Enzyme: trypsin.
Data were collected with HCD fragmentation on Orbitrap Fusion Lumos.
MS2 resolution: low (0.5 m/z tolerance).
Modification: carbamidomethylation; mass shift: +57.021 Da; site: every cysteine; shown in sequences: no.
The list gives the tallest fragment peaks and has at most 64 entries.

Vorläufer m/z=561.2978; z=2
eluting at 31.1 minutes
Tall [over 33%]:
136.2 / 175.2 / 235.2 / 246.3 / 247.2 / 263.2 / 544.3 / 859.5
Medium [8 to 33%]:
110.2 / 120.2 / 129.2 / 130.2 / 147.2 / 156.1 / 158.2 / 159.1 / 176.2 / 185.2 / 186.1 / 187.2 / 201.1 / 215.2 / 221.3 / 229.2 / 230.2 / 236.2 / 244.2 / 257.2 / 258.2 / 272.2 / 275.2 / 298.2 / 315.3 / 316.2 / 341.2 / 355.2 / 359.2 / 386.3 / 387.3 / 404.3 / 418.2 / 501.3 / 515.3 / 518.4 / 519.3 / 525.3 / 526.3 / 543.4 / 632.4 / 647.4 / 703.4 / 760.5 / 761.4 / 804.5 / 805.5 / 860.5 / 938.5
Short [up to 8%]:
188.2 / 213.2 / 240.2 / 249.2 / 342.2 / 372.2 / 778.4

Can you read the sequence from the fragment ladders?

Precursor at m/z 561.2978 and 2+, hence neutral mass 1120.581 Da.

For the y series, read from the C-terminus and start from water plus a proton (19.018):
y1 147.2: +128.2 = K/Q
y2 275.2: +128.0 = K/Q
y3 404.3: +129.1 = E
y4 518.4: +114.1 = N
y5 647.4: +129.0 = E
y6 760.5: +113.1 = L/I
y7 859.5: +99.0 = V
Whole peptide (MH+) minus the last y ion: 262.1 = possibly D + F, or D + M(+15.99), or M + M, or V + Y (order not shown)

Sequence with mass gaps: [gap 262.1]VLENE(K/Q)(K/Q). Each L may be isoleucine.

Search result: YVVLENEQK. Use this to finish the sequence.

- YV: calculated 262.132, observed 262.1
Total: 1120.576 Da calculated, 1120.581 Da from the precursor.

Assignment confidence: secure, 99%
Ions assigned: 147.2 y1; 235.2 a2; 257.2 y2-H2O; 258.2 y2-NH3; 263.2 b2; 275.2 y2; 386.3 y3-H2O; 387.3 y3-NH3; 404.3 y3; 501.3 y4-NH3; 518.4 y4; 647.4 y5; 760.5 y6; 761.4 y6 M+1; 859.5 y7; 860.5 y7 M+1